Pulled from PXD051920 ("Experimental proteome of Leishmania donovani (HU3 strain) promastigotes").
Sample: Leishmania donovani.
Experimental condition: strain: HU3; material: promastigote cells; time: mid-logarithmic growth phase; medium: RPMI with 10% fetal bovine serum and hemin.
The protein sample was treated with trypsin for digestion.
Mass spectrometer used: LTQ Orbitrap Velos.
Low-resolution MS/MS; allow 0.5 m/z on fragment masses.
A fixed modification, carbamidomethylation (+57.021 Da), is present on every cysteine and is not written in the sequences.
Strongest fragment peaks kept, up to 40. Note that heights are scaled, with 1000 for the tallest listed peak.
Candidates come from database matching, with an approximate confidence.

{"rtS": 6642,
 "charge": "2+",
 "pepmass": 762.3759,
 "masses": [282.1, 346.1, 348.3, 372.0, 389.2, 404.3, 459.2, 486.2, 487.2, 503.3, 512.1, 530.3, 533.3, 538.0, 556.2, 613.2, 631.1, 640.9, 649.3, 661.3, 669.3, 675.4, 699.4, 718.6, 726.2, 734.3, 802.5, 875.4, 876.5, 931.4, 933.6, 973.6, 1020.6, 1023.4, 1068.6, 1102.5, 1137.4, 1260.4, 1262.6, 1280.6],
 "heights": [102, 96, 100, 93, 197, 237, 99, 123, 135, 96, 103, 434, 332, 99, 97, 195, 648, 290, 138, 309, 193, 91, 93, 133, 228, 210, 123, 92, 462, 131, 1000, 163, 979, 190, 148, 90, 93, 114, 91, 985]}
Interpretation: QDPYSGPFVEGVTK
Est. probability: 90%
Precursor error: +4.5 ppm; Bond coverage: 6 of 13; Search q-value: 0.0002; Neutral mass: 1522.737 Da
Fragment matches: 404.3 (y4), 486.2 (b4-H2O), 487.2 (b4-NH3), 533.3 (y5), 640.9 (y12++), 875.4 (b8-NH3), 876.5 (y8), 933.6 (y9), 1020.6 (y10), 1102.5 (b10-H2O), 1262.6 (y12-H2O), 1280.6 (y12)